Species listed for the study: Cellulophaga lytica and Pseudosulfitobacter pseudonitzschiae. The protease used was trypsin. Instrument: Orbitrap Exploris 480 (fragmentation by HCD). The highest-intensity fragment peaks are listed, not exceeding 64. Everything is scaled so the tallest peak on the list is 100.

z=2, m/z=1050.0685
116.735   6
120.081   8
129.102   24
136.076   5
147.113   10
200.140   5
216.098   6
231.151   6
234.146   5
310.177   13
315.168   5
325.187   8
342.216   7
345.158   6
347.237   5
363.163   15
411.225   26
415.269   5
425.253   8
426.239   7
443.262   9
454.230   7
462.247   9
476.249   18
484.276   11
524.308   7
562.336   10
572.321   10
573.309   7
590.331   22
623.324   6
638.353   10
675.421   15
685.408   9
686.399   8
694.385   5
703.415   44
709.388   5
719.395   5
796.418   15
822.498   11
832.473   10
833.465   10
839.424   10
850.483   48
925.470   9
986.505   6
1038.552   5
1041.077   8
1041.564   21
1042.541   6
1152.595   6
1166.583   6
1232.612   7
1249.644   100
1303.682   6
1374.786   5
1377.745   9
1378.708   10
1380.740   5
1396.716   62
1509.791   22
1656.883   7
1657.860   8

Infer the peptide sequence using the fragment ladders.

The precursor appears at m/z 1050.0685 with charge 2+; its neutral mass is 2098.122 Da.

y ladder (C-terminus first), start = water + proton (19.018):
y1 147.113: +128.095 = K
y2 310.177: +163.064 = Y
y3 411.225: +101.048 = T
y4 524.308: +113.083 = L/I
y5 638.353: +114.045 = N
y6 709.388: +71.035 = A
y7 796.418: +87.030 = S
y8 925.470: +129.052 = E
y9 1038.552: +113.082 = L/I
y10 1152.595: +114.043 = N
y11 1249.644: +97.049 = P
y12 1396.716: +147.072 = F
y13 1509.791: +113.075 = L/I
Between the last y ion and the whole peptide (MH+): 589.34 = residues left unassigned

From the N-terminus, the b series, with one proton (1.007) as its origin:
b? 342.216: +341.209 = residues left unassigned
b? 443.262: +101.046 = T
b? 590.331: +147.069 = F
b? 703.415: +113.084 = L/I
b? 850.483: +147.068 = F

Putting the steps together: <gap 341.209>TFLFPNLESANLTYK. This is not a full sequence. Leu and Ile weigh the same, so both are written L.

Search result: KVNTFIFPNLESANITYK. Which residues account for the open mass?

341.209: KVN, 341.206 by calculation
Its calculated mass is 2098.110 Da, and the precursor gives 2098.122.

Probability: 99%
Assignments: 120.081 -> immonium F | 129.102 -> y1-H2O | 136.076 -> immonium Y | 147.113 -> y1 | 216.098 -> internal NT | 310.177 -> y2 | 315.168 -> internal VNT | 325.187 -> b3-NH3 | 342.216 -> b3 | 411.225 -> y3 | 415.269 -> a4 | 425.253 -> b4-H2O | 426.239 -> b4-NH3 | 443.262 -> b4 | 454.230 -> internal PNLE | 476.249 -> internal NTFI | 524.308 -> y4 | 562.336 -> a5 | 572.321 -> b5-H2O | 573.309 -> b5-NH3 | 590.331 -> b5 | 638.353 -> y5 | 675.421 -> a6 | 685.408 -> b6-H2O | 686.399 -> b6-NH3 | 703.415 -> b6 | 709.388 -> y6 | 796.418 -> y7 | 832.473 -> b7-H2O | 833.465 -> b7-NH3 | 850.483 -> b7 | 925.470 -> y8 | 1038.552 -> y9 | 1041.564 -> prec-NH3(2+) | 1152.595 -> y10 | 1232.612 -> y11-NH3 | 1249.644 -> y11 | 1378.708 -> y12-H2O | 1396.716 -> y12 | 1509.791 -> y13 | 1656.883 -> y14